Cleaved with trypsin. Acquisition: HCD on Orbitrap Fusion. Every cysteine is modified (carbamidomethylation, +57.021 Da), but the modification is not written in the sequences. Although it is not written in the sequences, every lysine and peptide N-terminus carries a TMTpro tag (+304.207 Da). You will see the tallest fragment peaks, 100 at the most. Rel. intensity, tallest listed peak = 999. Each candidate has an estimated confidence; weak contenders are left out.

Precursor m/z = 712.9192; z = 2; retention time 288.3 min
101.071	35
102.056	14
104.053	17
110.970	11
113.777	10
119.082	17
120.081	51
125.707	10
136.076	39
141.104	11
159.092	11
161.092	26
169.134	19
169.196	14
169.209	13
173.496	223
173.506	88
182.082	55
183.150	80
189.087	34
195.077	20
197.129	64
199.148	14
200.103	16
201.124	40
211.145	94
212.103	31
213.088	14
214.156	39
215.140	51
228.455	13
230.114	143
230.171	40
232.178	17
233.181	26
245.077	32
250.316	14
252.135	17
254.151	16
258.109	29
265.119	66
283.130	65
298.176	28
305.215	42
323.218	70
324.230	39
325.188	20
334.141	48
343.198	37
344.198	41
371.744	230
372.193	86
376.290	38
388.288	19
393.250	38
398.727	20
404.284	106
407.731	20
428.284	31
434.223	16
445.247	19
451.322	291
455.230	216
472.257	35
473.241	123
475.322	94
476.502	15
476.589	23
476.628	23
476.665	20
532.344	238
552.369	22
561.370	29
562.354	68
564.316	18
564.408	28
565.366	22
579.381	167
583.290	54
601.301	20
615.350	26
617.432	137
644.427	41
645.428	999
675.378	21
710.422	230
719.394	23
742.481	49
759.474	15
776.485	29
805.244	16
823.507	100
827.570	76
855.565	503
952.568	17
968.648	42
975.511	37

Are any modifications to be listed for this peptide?
No, nothing to report.

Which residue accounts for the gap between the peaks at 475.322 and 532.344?
The gap is 57.022, which matches glycine (G), residue mass 57.021.

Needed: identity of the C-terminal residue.
It is tyrosine (Y).

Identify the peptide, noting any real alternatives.
VAGLPLISSTY (confidence 99%)

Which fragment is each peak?
y1 = 182.082; y2 = 283.130; b1 = 404.284; b2 = 475.322; b3 = 532.344; b4 = 645.428; b5 = 742.481; b6 = 855.565; b7 = 968.648; y2-H2O = 265.119; a1 = 376.290; a4 = 617.432; a6 = 827.570; LPL internal = 324.230; immonium Y = 136.076; cleaved tag = 305.215

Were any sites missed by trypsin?
Missed cleavages: none.